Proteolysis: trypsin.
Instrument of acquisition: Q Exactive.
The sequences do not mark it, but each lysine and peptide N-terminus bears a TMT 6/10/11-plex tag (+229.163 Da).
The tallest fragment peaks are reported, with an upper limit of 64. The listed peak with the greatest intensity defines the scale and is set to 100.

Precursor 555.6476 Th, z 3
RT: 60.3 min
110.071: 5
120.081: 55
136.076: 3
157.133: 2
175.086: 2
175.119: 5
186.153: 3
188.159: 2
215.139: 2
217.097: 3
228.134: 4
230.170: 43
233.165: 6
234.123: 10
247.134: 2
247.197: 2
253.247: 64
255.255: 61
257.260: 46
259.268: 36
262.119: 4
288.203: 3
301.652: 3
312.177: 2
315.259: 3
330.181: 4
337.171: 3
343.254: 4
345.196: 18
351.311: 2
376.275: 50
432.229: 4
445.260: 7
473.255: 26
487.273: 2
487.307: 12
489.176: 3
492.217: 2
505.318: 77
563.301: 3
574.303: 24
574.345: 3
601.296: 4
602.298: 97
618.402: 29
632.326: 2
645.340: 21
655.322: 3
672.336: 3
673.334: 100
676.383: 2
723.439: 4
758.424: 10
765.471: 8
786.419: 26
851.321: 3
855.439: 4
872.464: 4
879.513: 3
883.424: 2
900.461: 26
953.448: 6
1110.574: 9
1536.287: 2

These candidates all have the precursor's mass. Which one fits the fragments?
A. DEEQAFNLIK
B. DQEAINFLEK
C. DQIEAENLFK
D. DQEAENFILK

Answer: B
b and y ions that find a matching peak: 2 for A, 11 for B, 5 for C and 5 for D.

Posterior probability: 99%
Marked peaks:
mz,ion
120.081,immonium F
228.134,IN internal
230.170,intact tag
234.123,NF-CO internal
262.119,NF internal
345.196,b1
376.275,y1
445.260,a2
473.255,b2
487.307,y2-H2O
505.318,y2
574.303,a3
602.298,b3
618.402,y3
645.340,a4
655.322,b4-H2O
673.334,b4
758.424,a5
765.471,y4
786.419,b5
872.464,a6
879.513,y5
900.461,b6